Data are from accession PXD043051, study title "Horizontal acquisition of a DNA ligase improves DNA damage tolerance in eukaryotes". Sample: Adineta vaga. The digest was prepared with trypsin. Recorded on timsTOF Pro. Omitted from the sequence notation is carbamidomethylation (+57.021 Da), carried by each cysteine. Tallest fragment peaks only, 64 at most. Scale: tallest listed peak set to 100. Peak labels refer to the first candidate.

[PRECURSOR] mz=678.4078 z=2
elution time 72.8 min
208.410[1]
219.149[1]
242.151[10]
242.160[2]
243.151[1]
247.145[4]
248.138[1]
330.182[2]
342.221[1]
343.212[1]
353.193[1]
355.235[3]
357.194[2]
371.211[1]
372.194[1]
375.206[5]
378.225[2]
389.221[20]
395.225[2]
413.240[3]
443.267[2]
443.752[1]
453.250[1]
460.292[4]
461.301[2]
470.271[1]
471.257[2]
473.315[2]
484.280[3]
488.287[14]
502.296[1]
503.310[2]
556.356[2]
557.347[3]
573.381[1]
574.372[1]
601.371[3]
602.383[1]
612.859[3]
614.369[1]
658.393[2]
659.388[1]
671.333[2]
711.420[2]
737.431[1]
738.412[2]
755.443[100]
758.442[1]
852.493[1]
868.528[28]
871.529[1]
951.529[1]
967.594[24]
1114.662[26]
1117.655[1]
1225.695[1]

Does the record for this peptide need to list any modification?
None.

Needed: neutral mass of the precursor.
Subtract 1.00728 from the m/z and multiply the result by 2: 1354.801 Da.

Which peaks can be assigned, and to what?
343.212 (y3 +APR), 557.347 (y5 +TI), 658.393 (y6 +T), 755.443 (y7 +P), 378.225 (y7++), 868.528 (y8 +I), 967.594 (y9 +V), 1114.662 (y10 +F), 242.151 (b2 +IQ), 389.221 (b3 +F), 488.287 (b4 +V), 601.371 (b5 +I), 737.431 (y7-H2O), 738.412 (y7-NH3), 1225.695 (y11-NH3), 612.859 (y11-H2O++), 371.211 (b3-H2O), 372.194 (b3-NH3), 470.271 (b4-H2O), 471.257 (b4-NH3), 460.292 (a4), 573.381 (a5), 219.149 (int. FV-CO), 247.145 (int. FV), 375.206 (int. QFV), 413.240 (int. IPTT), 484.280 (int. PTTIA)

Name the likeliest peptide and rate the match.
  IQFVIPTTIAPR (0.95)